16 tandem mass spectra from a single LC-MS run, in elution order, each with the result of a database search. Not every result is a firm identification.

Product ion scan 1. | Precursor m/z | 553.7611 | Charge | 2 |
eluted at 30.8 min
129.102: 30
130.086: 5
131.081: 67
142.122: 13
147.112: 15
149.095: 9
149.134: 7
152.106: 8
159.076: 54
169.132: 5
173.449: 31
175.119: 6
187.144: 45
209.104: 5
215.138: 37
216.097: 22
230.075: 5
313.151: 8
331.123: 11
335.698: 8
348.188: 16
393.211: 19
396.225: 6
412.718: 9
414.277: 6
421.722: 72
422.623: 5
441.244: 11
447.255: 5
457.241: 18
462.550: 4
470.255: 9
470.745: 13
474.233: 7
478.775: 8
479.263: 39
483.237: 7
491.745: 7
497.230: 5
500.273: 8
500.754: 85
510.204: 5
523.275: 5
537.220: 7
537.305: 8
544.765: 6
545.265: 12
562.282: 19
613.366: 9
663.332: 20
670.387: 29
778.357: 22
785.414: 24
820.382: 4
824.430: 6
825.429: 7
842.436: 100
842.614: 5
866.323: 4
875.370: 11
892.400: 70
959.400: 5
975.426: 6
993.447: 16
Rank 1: not identified

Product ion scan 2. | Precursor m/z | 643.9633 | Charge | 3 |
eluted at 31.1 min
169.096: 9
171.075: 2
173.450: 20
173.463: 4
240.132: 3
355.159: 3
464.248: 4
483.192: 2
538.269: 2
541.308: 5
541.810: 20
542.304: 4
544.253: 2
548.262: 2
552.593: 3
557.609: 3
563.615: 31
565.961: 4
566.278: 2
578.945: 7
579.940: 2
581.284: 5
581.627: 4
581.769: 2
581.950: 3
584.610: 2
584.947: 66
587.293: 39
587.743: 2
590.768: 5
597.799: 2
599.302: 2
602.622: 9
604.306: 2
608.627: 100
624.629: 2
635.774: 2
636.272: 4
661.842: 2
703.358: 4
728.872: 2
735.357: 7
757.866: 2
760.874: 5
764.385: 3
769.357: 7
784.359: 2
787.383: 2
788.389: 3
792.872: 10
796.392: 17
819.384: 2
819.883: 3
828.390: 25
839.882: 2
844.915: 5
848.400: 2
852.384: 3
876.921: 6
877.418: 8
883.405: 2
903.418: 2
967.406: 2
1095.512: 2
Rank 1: none found

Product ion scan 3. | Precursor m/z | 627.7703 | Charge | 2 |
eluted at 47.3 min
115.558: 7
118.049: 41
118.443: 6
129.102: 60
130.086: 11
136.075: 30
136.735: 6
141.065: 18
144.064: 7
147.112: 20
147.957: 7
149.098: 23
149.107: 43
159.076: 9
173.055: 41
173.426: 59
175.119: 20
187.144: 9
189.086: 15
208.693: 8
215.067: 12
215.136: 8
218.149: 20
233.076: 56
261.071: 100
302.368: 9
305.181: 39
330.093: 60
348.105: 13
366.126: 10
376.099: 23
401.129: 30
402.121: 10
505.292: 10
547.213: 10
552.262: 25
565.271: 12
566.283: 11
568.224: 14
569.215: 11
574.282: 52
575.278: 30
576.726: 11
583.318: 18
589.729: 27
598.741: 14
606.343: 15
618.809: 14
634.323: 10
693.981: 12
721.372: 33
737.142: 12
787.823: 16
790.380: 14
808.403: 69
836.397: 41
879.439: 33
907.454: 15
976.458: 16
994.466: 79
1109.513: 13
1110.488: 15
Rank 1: unidentified

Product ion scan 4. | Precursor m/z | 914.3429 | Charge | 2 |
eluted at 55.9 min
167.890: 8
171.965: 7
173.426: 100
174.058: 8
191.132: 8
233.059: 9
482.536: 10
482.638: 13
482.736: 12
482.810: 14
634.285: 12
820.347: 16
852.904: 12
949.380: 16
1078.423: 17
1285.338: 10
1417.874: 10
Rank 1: EFEDNDEEADADASDR (90%)
Formula: C71H102N20O37
Calculated monoisotopic mass: 1826.6715 Da
Protein's organism: Enterocloster citroniae
Fragment assignments:
- y6, 634.29
- y8, 820.35
- y9, 949.38
- y10, 1078.42

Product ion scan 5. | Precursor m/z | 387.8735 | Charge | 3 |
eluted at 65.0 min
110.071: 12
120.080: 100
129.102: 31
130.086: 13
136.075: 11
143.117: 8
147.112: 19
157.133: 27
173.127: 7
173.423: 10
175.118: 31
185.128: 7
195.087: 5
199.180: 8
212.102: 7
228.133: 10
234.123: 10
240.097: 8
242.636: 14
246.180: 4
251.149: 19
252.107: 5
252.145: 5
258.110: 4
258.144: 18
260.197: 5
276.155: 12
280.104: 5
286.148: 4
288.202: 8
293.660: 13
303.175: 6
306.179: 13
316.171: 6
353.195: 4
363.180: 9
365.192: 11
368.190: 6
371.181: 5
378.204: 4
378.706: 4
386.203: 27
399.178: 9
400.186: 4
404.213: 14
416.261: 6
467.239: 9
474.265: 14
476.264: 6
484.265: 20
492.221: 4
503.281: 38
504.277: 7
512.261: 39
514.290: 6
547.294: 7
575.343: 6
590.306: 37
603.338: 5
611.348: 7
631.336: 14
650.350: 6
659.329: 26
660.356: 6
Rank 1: LHGGFFVQEK (99%)
Formula: C55H80N14O14
Calculated monoisotopic mass: 1160.5978 Da
Fragment assignments:
- Imm-H, 110.07
- Imm-F, 120.08
- y1-H2O, 129.10
- y1-NH3, 130.09
- y1, 147.11
- internal HG, 195.09
- internal VQ, 228.13
- internal QE-H2O, 240.10
- b2, 251.15
- internal HGG, 252.11
- y4^2, 252.15
- internal QE, 258.11
- y2-H2O, 258.14
- y2, 276.16
- b4, 365.19
- y3-H2O, 386.20
- internal HGGF, 399.18
- y3, 404.21
- a5, 484.27
- y4, 503.28
- b5, 512.26
- a6, 631.34
- y5, 650.35
- b6, 659.33

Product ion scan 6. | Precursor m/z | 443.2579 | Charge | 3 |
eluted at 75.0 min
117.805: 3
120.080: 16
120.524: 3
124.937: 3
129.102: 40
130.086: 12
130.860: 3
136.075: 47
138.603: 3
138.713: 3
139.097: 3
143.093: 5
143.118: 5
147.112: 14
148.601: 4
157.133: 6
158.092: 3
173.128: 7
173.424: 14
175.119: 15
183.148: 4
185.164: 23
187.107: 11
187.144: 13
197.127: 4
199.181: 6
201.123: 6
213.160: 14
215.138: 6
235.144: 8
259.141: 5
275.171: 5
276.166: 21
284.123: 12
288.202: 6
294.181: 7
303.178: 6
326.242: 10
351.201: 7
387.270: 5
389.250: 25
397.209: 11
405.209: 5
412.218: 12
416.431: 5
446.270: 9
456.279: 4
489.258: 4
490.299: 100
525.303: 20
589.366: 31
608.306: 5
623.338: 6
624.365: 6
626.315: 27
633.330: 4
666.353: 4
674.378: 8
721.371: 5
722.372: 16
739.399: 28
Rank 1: DVKPGEIVTITR (98%)
Formula: C58H102N16O19
Calculated monoisotopic mass: 1326.7507 Da
Protein's organism: Enterocloster hominis
Fragment assignments:
- y1-NH3, 158.09
- y1, 175.12
- a2, 187.11
- y2-NH3, 259.14
- y2, 276.17
- internal PGE, 284.12
- y3, 389.25
- internal PGEI, 397.21
- internal KPGE, 412.22
- y4, 490.30
- y5, 589.37
- b6-H2O, 608.31
- b6, 626.32
- b7-NH3, 722.37
- b7, 739.40

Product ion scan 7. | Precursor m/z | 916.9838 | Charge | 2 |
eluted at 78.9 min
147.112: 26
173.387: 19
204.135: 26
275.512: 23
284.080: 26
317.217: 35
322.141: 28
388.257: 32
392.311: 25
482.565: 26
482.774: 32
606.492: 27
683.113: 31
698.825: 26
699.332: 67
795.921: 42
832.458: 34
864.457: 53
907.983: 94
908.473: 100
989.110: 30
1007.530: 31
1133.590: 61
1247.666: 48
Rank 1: EITDKLDSVGNTTAAIGK (90%)
Formula: C77H133N21O30
Calculated monoisotopic mass: 1831.9527 Da
Fragment assignments:
- y1, 147.11
- y2, 204.14
- y3, 317.22
- y4, 388.26
- y16^2, 795.92
- y9, 832.46
- prec-H2O^2, 907.98
- prec-NH3^2, 908.47
- y12, 1133.59

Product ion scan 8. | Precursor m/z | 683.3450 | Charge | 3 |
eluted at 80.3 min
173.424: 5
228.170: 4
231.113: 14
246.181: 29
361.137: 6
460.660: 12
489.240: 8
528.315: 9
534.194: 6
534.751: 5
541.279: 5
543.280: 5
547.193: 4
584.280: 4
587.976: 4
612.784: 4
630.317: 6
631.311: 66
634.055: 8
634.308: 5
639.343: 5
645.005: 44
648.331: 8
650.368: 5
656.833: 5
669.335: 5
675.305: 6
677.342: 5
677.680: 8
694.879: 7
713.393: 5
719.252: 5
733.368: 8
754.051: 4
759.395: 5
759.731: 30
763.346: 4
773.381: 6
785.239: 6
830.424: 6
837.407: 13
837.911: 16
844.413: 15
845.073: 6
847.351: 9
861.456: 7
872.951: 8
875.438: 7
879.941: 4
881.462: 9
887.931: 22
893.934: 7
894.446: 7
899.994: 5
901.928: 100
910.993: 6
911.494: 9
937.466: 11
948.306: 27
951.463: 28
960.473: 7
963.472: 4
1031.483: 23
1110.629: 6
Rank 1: DGNPFEIRRPEYAQEVK (90%)
Formula: C90H138N26O29
Calculated monoisotopic mass: 2047.0123 Da
Fragment assignments:
- y2-H2O, 228.17
- y2, 246.18
- b9^2, 543.28
- y16^3, 645.01
- prec-H2O^3, 677.34
- prec-NH3^3, 677.68
- y11^2, 694.88
- y12^2, 759.40
- b13^2, 773.38
- b14^2, 837.41
- b14^2 iso1, 837.91
- y14-NH3^2, 872.95
- y14^2, 881.46
- b15^2, 901.93
- b16^2, 951.46
- y8, 963.47

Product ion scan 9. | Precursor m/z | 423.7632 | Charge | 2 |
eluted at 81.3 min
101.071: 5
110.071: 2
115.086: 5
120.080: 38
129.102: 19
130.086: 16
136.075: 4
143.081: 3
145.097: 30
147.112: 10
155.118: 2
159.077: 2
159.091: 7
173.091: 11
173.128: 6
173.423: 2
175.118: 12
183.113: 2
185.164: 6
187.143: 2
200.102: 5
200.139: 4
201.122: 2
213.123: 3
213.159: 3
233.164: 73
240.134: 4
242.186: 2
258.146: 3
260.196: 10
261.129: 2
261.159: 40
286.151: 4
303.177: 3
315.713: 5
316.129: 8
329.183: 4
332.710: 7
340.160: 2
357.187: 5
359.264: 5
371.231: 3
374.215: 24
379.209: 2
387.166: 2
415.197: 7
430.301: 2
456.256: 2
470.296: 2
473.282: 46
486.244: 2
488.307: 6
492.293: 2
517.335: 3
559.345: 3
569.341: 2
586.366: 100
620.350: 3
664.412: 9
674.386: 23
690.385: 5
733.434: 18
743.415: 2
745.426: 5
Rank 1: LFLVAQR (95%)
Formula: C40H67N11O9
Calculated monoisotopic mass: 845.5123 Da
Fragment assignments:
- Imm-Q, 101.07
- Imm-F, 120.08
- y1, 175.12
- internal LV-CO, 185.16
- internal AQ, 200.10
- internal LV, 213.16
- a2, 233.16
- b2, 261.16
- y2-NH3, 286.15
- y2, 303.18
- y3-NH3, 357.19
- y3, 374.22
- y4-NH3, 456.26
- y4, 473.28
- y5-NH3, 569.34
- y5, 586.37
- y6, 733.43

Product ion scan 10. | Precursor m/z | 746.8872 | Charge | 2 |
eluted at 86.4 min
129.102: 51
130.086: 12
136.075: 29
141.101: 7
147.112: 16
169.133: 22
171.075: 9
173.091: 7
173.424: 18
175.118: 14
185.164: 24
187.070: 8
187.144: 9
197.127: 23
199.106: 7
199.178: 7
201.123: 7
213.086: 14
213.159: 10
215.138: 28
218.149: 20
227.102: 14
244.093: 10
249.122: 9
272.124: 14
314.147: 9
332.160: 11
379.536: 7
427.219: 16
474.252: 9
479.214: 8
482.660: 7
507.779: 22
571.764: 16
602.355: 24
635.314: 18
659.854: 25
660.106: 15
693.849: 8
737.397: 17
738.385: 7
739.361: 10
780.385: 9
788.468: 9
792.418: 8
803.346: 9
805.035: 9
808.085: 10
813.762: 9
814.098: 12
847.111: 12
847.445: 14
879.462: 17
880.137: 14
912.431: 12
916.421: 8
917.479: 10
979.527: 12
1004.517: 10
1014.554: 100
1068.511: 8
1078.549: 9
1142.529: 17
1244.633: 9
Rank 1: FTTEPESVTLNVR (60%)
Fragment assignments:
- y1, 175.12
- b2, 249.12
- b3-H2O, 332.16
- b4, 479.21
- y9^2, 507.78
- y5, 602.36
- prec-NH3^2, 738.39
- y7, 788.47
- y9, 1014.55
- y11, 1244.63

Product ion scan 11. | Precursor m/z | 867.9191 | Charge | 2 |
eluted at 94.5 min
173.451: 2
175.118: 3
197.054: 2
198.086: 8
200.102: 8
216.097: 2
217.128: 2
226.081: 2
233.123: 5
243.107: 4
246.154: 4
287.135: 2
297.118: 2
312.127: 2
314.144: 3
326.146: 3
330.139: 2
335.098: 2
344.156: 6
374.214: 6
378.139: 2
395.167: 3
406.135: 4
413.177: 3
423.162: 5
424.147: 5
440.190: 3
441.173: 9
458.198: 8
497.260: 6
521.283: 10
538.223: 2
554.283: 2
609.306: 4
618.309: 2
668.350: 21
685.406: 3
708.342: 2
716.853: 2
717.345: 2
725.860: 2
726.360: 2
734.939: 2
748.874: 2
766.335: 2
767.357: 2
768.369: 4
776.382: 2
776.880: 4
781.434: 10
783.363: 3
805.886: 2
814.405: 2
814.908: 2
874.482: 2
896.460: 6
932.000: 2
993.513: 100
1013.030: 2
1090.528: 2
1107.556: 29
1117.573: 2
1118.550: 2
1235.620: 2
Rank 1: unidentified

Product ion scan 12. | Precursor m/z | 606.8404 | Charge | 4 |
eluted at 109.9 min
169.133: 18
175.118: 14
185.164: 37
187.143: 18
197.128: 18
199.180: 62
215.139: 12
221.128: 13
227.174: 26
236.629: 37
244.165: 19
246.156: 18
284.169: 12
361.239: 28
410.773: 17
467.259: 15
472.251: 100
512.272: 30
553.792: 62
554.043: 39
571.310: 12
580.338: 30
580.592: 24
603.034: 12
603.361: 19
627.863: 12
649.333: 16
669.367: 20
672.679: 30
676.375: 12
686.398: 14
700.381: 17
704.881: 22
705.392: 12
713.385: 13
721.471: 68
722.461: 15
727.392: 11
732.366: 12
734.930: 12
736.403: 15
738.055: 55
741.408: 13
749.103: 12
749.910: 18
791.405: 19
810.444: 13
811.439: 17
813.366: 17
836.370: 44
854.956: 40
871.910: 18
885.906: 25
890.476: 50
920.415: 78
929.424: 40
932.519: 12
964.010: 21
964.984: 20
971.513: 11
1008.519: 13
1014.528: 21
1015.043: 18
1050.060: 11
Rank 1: IIVATFASNVDRVQQIVNTAHK (90%)
Formula: C107H178N32O32
Calculated monoisotopic mass: 2423.3285 Da
Protein's organism: [Clostridium] asparagiforme
Fragment assignments:
- a2, 199.18
- b2, 227.17
- y2, 284.17
- y6, 669.37
- y19^3, 700.38
- y12^2, 704.88
- y14^2, 811.44
- y15^2, 854.96
- y16^2, 890.48
- y17^2, 964.01
- y18^2, 1014.53
- y19^2, 1050.06

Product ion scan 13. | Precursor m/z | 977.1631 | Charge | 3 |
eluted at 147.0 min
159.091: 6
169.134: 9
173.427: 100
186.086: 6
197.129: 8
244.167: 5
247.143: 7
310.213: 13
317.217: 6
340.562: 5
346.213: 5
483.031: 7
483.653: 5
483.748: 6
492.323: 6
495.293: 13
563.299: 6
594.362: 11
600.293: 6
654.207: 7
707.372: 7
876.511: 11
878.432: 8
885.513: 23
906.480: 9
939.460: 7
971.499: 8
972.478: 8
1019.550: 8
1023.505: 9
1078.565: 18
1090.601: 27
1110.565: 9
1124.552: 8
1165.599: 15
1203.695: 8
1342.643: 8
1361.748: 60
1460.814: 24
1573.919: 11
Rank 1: VFVEQTDGLKILDEAFTDEEYAVAVK (90%)
Formula: C133H205N29O45
Calculated monoisotopic mass: 2928.4644 Da
Protein's organism: [Clostridium] asparagiforme
Fragment assignments:
- y5^2, 244.17
- b2, 247.14
- y3, 317.22
- b3, 346.21
- prec-NH3^3, 971.50
- b9-NH3, 972.48
- y9, 1023.51
- y10, 1124.55
- y12, 1342.64
Probable co-eluting peptide: GQPVLVGTIAIETSELLSK/2 at m/z 978.06, with b2 186.09, b5 495.29, b6 594.36, y8 906.48, y10 1090.60, y13 1361.75, y14 1460.81

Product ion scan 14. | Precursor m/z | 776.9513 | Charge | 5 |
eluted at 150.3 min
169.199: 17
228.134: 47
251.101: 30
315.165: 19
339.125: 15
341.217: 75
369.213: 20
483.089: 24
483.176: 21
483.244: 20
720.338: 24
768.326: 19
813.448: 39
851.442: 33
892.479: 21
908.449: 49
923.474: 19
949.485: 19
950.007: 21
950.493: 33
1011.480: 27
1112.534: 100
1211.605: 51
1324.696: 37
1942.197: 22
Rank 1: no peptide assigned

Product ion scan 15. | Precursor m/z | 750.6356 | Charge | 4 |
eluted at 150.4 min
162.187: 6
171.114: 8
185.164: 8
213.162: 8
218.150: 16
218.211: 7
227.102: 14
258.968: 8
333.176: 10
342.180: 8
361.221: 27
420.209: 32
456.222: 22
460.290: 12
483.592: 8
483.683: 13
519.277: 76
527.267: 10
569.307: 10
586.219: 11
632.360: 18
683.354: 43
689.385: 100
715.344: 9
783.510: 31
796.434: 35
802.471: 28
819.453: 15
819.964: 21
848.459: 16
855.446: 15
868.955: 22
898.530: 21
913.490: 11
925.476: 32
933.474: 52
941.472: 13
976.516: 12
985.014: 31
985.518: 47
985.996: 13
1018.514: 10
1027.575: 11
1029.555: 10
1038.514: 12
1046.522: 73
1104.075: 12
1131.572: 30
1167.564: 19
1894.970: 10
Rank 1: no confident match

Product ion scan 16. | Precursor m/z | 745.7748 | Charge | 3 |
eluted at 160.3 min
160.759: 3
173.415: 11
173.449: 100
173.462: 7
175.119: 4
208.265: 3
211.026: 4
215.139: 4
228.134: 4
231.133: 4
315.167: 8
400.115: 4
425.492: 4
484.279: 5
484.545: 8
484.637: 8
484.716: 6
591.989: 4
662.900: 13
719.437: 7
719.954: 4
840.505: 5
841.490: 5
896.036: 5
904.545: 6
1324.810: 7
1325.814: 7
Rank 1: ISNIQEILPLLEQIVKTGAR (90%)
Formula: C100H175N27O30
Calculated monoisotopic mass: 2234.2998 Da
Protein's organism: [Clostridium] asparagiforme
Fragment assignments:
- y1, 175.12
- b3, 315.17
- internal IQEI, 484.28
- y12^2, 662.90
- y13^2, 719.44
- y15^2, 840.51
- y16^2, 904.55
- y12, 1324.81
- y12 iso1, 1325.81

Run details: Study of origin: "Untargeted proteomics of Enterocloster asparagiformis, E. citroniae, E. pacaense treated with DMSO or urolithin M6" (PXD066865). Sample details: material: cell lysate; treatment: vehicle (DMSO); time: 4 h. The proteins had been digested by trypsin. Analysis was carried out on Orbitrap Fusion.